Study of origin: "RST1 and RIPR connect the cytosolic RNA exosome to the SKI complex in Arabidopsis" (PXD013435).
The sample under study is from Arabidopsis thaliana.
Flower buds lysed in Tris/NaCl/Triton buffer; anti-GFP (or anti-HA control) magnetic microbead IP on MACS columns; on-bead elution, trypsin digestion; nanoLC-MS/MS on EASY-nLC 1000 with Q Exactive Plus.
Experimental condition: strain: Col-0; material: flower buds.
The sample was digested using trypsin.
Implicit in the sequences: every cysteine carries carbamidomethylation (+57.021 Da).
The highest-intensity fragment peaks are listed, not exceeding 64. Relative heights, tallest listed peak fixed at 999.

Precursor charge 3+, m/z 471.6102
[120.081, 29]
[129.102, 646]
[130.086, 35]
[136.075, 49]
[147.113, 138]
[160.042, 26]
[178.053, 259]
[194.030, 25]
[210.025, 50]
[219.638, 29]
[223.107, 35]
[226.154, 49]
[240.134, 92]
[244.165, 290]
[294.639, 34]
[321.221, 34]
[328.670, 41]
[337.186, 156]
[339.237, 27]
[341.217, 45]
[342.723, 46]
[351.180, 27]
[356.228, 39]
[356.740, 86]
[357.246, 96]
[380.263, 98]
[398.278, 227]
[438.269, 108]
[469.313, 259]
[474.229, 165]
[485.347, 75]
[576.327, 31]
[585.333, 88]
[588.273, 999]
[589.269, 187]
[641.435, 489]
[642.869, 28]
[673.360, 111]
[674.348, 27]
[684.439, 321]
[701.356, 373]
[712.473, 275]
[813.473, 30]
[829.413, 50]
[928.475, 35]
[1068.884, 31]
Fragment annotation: y1 +K = 147.113, y2 +P = 244.165, y3 +L = 357.246, y4 +K = 485.347, y6 +GV = 641.435, y6 2+ = 321.221, y7 +A = 712.473, y7 2+ = 356.740, b4 = 474.229, b5 +N = 588.273, b5 2+ = 294.639, b6 +I = 701.356, b6 2+ = 351.180, b8 +AG = 829.413, b9 +V = 928.475, b11 2+ +KL = 585.333, y1-H2O = 129.102, y1-NH3 = 130.086, y2-H2O = 226.154, y3-H2O = 339.237, b11-H2O 2+ = 576.327, a6 = 673.360, int IAGV = 341.217, int AGVK = 356.228, int GVKL = 398.278
What it could be:
1) SRTENIAGVKLPK 0.99
Modifications: none | Theoretical neutral mass: 1411.8147 Da | Matched intensity: 70% | Cleavages seen: 9 of 12 | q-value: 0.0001 | Observed mass: 1411.809 Da | Residues the ladder does not order: S1-E4